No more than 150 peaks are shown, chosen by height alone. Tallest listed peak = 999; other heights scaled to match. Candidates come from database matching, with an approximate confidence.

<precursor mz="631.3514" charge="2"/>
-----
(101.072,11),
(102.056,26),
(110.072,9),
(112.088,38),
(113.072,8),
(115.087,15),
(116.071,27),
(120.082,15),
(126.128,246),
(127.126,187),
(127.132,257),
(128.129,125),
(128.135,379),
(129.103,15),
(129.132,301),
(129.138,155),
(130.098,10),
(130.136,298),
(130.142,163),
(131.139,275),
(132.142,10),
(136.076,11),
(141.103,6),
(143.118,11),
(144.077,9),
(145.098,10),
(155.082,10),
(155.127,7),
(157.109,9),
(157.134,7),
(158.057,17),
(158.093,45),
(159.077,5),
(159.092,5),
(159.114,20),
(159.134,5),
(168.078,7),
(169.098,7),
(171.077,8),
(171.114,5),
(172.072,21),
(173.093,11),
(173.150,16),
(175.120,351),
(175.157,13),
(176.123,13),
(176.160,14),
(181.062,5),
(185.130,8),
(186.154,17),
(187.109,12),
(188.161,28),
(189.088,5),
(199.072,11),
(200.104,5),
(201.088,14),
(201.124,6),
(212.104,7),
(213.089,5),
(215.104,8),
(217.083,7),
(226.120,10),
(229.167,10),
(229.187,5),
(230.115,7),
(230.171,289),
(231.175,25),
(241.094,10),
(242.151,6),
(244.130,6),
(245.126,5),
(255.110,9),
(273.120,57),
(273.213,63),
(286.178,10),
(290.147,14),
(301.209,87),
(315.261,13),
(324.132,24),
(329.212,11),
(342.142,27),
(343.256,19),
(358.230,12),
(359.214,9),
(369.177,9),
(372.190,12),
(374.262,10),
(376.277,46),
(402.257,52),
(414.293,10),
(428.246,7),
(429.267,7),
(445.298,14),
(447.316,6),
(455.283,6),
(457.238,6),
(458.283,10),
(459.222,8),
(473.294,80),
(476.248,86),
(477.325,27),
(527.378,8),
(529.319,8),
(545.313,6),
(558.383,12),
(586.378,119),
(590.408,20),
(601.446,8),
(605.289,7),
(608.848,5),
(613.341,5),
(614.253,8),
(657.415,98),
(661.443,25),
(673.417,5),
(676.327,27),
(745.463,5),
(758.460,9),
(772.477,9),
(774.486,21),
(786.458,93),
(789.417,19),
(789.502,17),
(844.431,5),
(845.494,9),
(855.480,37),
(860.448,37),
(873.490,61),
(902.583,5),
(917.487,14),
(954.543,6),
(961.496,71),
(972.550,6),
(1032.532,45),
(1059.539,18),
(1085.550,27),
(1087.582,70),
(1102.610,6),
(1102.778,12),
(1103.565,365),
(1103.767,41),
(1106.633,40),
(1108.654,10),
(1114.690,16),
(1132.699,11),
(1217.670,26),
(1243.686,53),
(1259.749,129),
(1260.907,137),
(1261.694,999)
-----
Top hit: [TMT6plex]-ATALAESVDR
Probability correct: 0.99
PTMs: a TMT 6/10/11-plex tag on the N-terminus; Theoretical neutral mass: 1260.6877 Da; Organism: Cupriavidus necator; Residues the ladder does not order: none
Matched peaks: E immonium at 102.056, R-17 immonium at 112.088, reporter at 126.128, reporter at 127.126, reporter at 127.132, reporter at 128.129, reporter at 128.135, reporter at 129.132, reporter at 129.138, reporter at 130.136, reporter at 130.142, reporter at 131.139, reporter+i at 132.142, y1-18 at 157.109, y1-17 at 158.093, y1 at 175.120, y1+i at 176.123, tag ion at 230.171, tag ion+i at 231.175, y2-17 at 273.120, a1 at 273.213, internal-TAL at 286.178, y2 at 290.147, b1 at 301.209, y3-17 at 372.190, a2 at 374.262, b2 at 402.257, a3 at 445.298, b3-18 at 455.283, y4-17 at 459.222, b3 at 473.294, y4 at 476.248, a4 at 558.383, b4 at 586.378, y5 at 605.289, b5 at 657.415, y6 at 676.327, a6 at 758.460, b6 at 786.458, y7 at 789.417, a7 at 845.494, b7-18 at 855.480, y8 at 860.448, b7 at 873.490, b8-18 at 954.543, y9 at 961.496, b9 at 1087.582, precursor at 1261.694

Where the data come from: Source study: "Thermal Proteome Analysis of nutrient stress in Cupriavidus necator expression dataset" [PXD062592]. The origin of the sample is Cupriavidus necator H16. Sample conditions: strain: H16; material: cells. Enzymatic digestion was performed using trypsin. The measurements were made on Q Exactive. Where isotope peaks gave a fragment's charge, it was converted to its singly charged m/z.